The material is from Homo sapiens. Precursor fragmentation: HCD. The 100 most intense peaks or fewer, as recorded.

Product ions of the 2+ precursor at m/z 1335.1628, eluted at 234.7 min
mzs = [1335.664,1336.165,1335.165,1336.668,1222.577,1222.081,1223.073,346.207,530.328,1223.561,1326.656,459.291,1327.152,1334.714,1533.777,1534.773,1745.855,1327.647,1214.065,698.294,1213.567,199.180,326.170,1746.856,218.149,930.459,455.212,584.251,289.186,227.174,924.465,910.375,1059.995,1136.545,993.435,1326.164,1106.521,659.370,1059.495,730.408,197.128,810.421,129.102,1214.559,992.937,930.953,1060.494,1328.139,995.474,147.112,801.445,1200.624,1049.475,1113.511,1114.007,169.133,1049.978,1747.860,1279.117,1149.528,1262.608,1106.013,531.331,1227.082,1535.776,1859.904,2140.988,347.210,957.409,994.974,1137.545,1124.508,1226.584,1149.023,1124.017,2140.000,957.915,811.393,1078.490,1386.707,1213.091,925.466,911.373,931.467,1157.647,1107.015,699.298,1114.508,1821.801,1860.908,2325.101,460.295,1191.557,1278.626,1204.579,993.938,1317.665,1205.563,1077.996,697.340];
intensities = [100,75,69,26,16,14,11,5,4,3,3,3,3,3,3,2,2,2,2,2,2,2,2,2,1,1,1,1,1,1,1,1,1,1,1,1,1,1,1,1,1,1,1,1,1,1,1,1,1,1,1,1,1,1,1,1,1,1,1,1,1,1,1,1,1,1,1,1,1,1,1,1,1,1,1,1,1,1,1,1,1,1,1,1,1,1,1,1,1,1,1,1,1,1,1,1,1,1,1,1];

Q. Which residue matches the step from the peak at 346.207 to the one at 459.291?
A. The residue mass of leucine or isoleucine (L/I) is 113.084, which matches the gap of 113.084.

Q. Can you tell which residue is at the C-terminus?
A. K, that is, lysine.

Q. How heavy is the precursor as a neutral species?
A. 2668.311 Da = 2 × (m/z − 1.00728).

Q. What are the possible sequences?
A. IIPVEEENPDFWNRQ(deam)AAEALGAAK
Probability: 0.90
Also possible: IIPVEEENPDFWN(deam)RQAAEALGAAK (0.05)
The fragments leave the site open.

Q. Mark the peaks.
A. y1 147.11 | y2 218.15 | y3 289.19 | y4 346.21 | y5 459.29 | y6 530.33 | y7 659.37 | y8 730.41 | y9 801.45 | y12 1200.62 | y13 1386.71 | y14 1533.78 | y16 1745.86 | y17 1859.90 | y17++ 930.46 | y18++ 994.97 | y19++ 1059.50 | y20++ 1124.02 | y22++ 1222.08 | y23++ 1278.63 | b2 227.17 | b7 810.42 | b8 924.47 | b10 1136.55 | b18 2140.00 | b19++ 1106.01 | b22++ 1226.58 | y1-H2O 129.10 | y22-NH3++ 1213.57 | a2 199.18 | precursor-H2O++ 1326.16 | precursor-NH3++ 1326.66 | precursor++ 1335.17 | int(PV-CO) 169.13 | int(PV) 197.13 | int(PVE) 326.17 | int(PVEE) 455.21 | int(PVEEE) 584.25 | int(PVEEEN) 698.29 | y4 M+1 347.21 | y5 M+1 460.30 | y6 M+1 531.33 | int(PVEEEN) M+1 699.30 | b8 M+1 925.47 | y17++ M+1 930.95 | y18++ M+1 995.47 | y19++ M+1 1060.00 | y19++ M+2 1060.49 | b19++ M+1 1106.52 | b19++ M+2 1107.02 | b10 M+1 1137.55 | y22-NH3++ M+1 1214.07 | y22-NH3++ M+2 1214.56 | y22++ M+1 1222.58 | y22++ M+2 1223.07 | b22++ M+1 1227.08 | precursor-NH3++ M+1 1327.15 | precursor-NH3++ M+2 1327.65 | precursor-NH3++ M+3 1328.14 | precursor++ M+1 1335.66 | precursor++ M+2 1336.17 | precursor++ M+3 1336.67 | y14 M+1 1534.77 | y14 M+2 1535.78 | y16 M+1 1746.86 | y16 M+2 1747.86 | y17 M+1 1860.91 | b18 M+1 2140.99

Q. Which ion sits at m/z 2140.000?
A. The ion at m/z 2140.000 is b18, corresponding to the first 18 residues (IIPVEEENPDFWNRQAAE), charge 1+.

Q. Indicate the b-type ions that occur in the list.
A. b2, b7, b8, b10, b18, b19 and b22.